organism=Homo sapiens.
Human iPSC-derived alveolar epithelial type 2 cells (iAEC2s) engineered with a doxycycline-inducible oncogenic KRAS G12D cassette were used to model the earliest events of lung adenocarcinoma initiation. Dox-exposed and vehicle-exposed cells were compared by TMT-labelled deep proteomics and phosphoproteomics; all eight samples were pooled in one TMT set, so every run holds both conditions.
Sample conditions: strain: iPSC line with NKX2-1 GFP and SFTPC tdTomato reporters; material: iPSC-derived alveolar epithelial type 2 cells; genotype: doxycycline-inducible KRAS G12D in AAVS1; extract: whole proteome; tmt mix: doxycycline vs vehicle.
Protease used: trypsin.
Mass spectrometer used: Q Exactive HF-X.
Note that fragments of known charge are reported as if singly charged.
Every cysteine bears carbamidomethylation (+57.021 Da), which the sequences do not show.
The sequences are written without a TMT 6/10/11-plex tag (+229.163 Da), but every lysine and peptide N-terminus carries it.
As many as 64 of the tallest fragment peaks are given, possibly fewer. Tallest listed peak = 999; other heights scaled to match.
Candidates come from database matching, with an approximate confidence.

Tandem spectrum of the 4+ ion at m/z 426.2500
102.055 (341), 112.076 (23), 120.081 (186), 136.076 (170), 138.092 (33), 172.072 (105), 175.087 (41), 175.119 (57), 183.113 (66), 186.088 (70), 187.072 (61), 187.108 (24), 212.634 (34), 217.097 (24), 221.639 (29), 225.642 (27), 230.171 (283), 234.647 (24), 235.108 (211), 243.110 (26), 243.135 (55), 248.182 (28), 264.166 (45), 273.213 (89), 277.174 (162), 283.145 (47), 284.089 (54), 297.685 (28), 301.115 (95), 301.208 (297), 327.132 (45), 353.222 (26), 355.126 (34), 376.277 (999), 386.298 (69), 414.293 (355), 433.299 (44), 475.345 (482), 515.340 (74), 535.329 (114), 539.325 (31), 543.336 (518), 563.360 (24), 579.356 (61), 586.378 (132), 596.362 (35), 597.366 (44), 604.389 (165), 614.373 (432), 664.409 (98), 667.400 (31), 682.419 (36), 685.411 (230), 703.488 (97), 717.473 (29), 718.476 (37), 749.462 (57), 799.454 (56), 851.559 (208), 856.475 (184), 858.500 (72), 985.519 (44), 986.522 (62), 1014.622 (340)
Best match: ALEAANGELEVK
Reliability: very strong, 99%
PTMs: only the fixed ones
Formula: C69[13C]8H130N16[15N]2O24
Monoisotopic mass: 1700.9714 Da
Precursor error: -0.3 ppm
Explained intensity: 66%
Backbone bonds with an ion: 11 of 11
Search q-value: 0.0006
From protein: Keratin, type I cytoskeletal 19 (KRT19, P08727)
Protein's organism: Homo sapiens
Peak annotations:
mz,ion
376.277,y1+
543.336,b3+
475.345,y2+
614.373,b4+
414.293,b2+
102.055,Imm-E
301.208,b1+
230.171,tag ion
685.411,b5+
856.475,b7+
604.389,y3+
586.378,y3-H2O+
172.072,internal-NG
301.115,internal-NGE
273.213,a1+
515.340,a3+
186.088,internal-AN
386.298,a2+
187.072,internal-GE
799.454,b6+
243.135,internal-LE
985.519,b8+
596.362,b4-H2O+
667.400,b5-H2O+
717.473,y4+
243.110,internal-ANG